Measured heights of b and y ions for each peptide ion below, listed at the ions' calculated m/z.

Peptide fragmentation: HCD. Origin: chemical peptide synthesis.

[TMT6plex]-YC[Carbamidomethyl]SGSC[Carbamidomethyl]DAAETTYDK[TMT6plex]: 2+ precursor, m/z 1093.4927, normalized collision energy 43
376.276 <100> <y1> | 393.234 <50> <b1> |
491.303 <20> <y2> | 553.264 <31> <b2> |
640.296 <15> <b3> | 654.366 <16> <y3> |
697.318 <14> <b4> | 755.414 <10> <y4> |
784.350 <11> <b5> | 856.461 <9> <y5> |
944.380 <5> <b6> | 985.504 <5> <y6> |
1056.541 <3> <y7> | 1059.407 <52> <b7> |
1127.578 <5> <y8> | 1130.444 <12> <b8> |
1201.482 <8> <b9> | 1330.524 <5> <b10> |
1431.572 <1> <b11>

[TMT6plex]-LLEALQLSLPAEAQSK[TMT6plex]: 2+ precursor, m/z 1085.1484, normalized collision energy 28
343.254 <9> <b1> | 376.276 <11> <y1> |
456.338 <11> <b2> | 463.308 <11> <y2> |
585.381 <18> <b3> | 591.366 <6> <y3> |
656.418 <16> <b4> | 662.403 <12> <y4> |
769.502 <22> <b5> | 897.561 <33> <b6> |
959.536 <100> <y7> | 1010.645 <39> <b7> |
1072.620 <27> <y8> | 1097.677 <28> <b8> |
1159.652 <37> <y9> | 1210.761 <23> <b9> |
1272.736 <18> <y10> | 1400.795 <13> <y11> |
1513.879 <6> <y12> | 1584.916 <8> <y13>

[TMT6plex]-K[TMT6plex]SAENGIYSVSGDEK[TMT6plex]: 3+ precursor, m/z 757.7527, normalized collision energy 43
294.218 <3> <b1^2> | 337.734 <6> <b2^2> |
373.252 <7> <b3^2> | 376.276 <26> <y1> |
437.774 <28> <b4^2> | 494.795 <53> <b5^2> |
505.318 <31> <y2> | 523.306 <100> <b6^2> |
579.848 <25> <b7^2> | 587.428 <9> <b1> |
620.345 <5> <y3> | 661.379 <7> <b8^2> |
674.460 <4> <b2> | 677.367 <12> <y4> |
704.895 <2> <b9^2> | 745.497 <3> <b3> |
764.399 <22> <y5> | 863.467 <5> <y6> |
874.540 <4> <b4> | 950.499 <6> <y7> |
988.583 <7> <b5> | 1045.604 <10> <b6> |
1113.562 <3> <y8> | 1158.688 <2> <b7>

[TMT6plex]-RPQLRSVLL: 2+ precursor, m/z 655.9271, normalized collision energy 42
132.102 <6> <y1> | 245.186 <18> <y2> |
344.254 <100> <y3> | 362.737 <2> <b4^2> |
386.271 <48> <b1> | 440.788 <22> <b5^2> |
463.295 <5> <y8^2> | 483.324 <5> <b2> |
484.304 <9> <b6^2> | 533.838 <15> <b7^2> |
587.388 <6> <y5> | 590.380 <14> <b8^2> |
611.383 <4> <b3> | 700.472 <4> <y6> |
724.467 <6> <b4> | 828.530 <1> <y7> |
925.583 <75> <y8>

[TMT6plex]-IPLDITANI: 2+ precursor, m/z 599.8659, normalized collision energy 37
132.102 <5> <y1> | 246.145 <13> <y2> |
343.254 <43> <b1> | 440.307 <2> <b2> |
553.391 <14> <b3> | 668.418 <100> <b4> |
781.502 <22> <b5> | 882.550 <11> <b6> |
953.587 <5> <b7> | 1067.630 <1> <b8>

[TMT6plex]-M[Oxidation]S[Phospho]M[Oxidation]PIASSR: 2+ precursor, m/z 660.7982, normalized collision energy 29
175.119 <26> <y1> | 262.151 <25> <y2> |
349.183 <27> <y3> | 377.206 <9> <b1> |
420.220 <28> <y4> | 544.204 <35> <b2> |
630.357 <100> <y6> | 691.239 <12> <b3> |
777.392 <54> <y7> | 901.376 <15> <b5> |
972.413 <12> <b6>

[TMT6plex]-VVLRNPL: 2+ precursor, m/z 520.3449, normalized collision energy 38
132.102 <5> <y1> | 229.155 <100> <y2> |
329.239 <33> <b1> | 343.198 <6> <y3> |
349.250 <89> <b4^2> | 406.271 <75> <b5^2> |
428.307 <45> <b2> | 454.798 <9> <b6^2> |
499.299 <4> <y4> | 541.391 <36> <b3> |
612.383 <12> <y5> | 697.492 <13> <b4> |
711.451 <34> <y6> | 811.535 <14> <b5>

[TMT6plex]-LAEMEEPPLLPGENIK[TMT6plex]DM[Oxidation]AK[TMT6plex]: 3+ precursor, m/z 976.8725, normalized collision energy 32
343.254 <19> <b1> | 376.276 <12> <y1> |
414.291 <12> <b2> | 447.313 <5> <y2> |
533.820 <5> <y5^2> | 543.334 <24> <b3> |
590.362 <2> <y6^2> | 594.348 <12> <y3> |
647.384 <10> <y7^2> | 674.374 <14> <b4> |
709.375 <5> <y4> | 788.942 <43> <y10^2> |
803.417 <31> <b5> | 845.484 <12> <y11^2> |
932.460 <100> <b6> | 950.553 <14> <y13^2> |
999.079 <38> <y14^2> | 1029.512 <7> <b7> |
1066.633 <2> <y5> | 1110.621 <2> <b16^2> |
1168.135 <7> <b17^2> | 1239.649 <10> <b9> |
1241.652 <2> <b18^2> | 1352.733 <12> <b10> |
1576.877 <7> <y10>

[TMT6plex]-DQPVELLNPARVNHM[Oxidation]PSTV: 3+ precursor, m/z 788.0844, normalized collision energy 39
110.071 <70> <immonium H> | 118.086 <4> <y1> |
219.134 <26> <y2> | 306.166 <6> <y3> |
345.197 <69> <b1> | 403.219 <21> <y4> |
473.256 <100> <b2> | 570.308 <9> <b3> |
669.377 <25> <b4> | 731.914 <14> <b11^2> |
781.449 <7> <b12^2> | 798.419 <74> <b5> |
838.470 <61> <b13^2> | 907.000 <23> <b14^2> |
911.504 <31> <b6> | 980.517 <1> <b15^2> |
1024.588 <9> <b7> | 1138.631 <10> <b8> |
1306.720 <1> <b10>

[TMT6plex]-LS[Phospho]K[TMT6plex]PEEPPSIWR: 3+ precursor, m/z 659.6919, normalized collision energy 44
175.119 <76> <y1> | 329.687 <2> <y5^2> |
343.254 <43> <b1> | 361.198 <12> <y2> |
378.214 <4> <y6^2> | 434.259 <6> <b3^2> |
474.282 <5> <y3> | 561.314 <9> <y4> |
658.367 <18> <y5> | 734.411 <3> <y10^2> |
755.420 <100> <y6> | 884.462 <10> <y7> |
1110.558 <23> <y9>

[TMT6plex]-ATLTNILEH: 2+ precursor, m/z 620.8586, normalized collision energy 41
156.077 <59> <y1> | 285.119 <6> <y2> |
301.207 <8> <b1> | 398.203 <2> <y3> |
402.255 <18> <b2> | 515.339 <23> <b3> |
616.387 <29> <b4> | 730.430 <100> <b5> |
843.514 <24> <b6> | 956.598 <6> <b7> |
1085.640 <2> <b8>

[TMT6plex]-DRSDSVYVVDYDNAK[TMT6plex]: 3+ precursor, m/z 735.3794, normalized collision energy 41
251.153 <7> <b2^2> | 294.669 <3> <b3^2> |
345.197 <7> <b1> | 352.182 <67> <b4^2> |
376.276 <70> <y1> | 395.698 <42> <b5^2> |
445.232 <38> <b6^2> | 447.313 <35> <y2> |
501.298 <2> <b2> | 526.764 <100> <b7^2> |
527.274 <45> <y7^2> | 561.356 <52> <y3> |
576.298 <26> <b8^2> | 576.809 <10> <y8^2> |
625.833 <6> <b9^2> | 676.383 <31> <y4> |
683.346 <27> <b10^2> | 703.357 <23> <b4> |
790.389 <13> <b5> | 822.391 <4> <b12^2> |
839.446 <19> <y5> | 889.458 <21> <b6> |
954.473 <20> <y6> | 1052.521 <32> <b7> |
1053.541 <18> <y7> | 1151.589 <7> <b8> |
1152.610 <4> <y8> | 1365.685 <4> <b10>

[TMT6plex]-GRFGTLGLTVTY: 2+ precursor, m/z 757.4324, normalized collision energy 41
182.081 <73> <y1> | 283.129 <62> <y2> |
287.192 <3> <b1> | 431.261 <10> <b6^2> |
443.293 <11> <b2> | 459.772 <100> <b7^2> |
516.314 <75> <b8^2> | 566.837 <88> <b9^2> |
616.372 <17> <b10^2> | 647.383 <5> <b4> |
861.514 <15> <b6> | 918.536 <78> <b7> |
1031.620 <34> <b8> | 1132.668 <36> <b9>

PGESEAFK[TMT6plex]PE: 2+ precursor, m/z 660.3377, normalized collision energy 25
155.081 <3> <b2> | 245.113 <15> <y2> |
284.124 <9> <b3> | 371.156 <6> <b4> |
500.199 <6> <b5> | 538.285 <100> <b8^2> |
571.236 <6> <b6> | 586.811 <2> <b9^2> |
602.371 <10> <y3> | 718.304 <6> <b7> |
749.440 <14> <y4> | 820.477 <12> <y5> |
949.519 <4> <y6> | 1036.551 <7> <y7> |
1075.562 <14> <b8> | 1165.594 <2> <y8> |
1222.615 <3> <y9>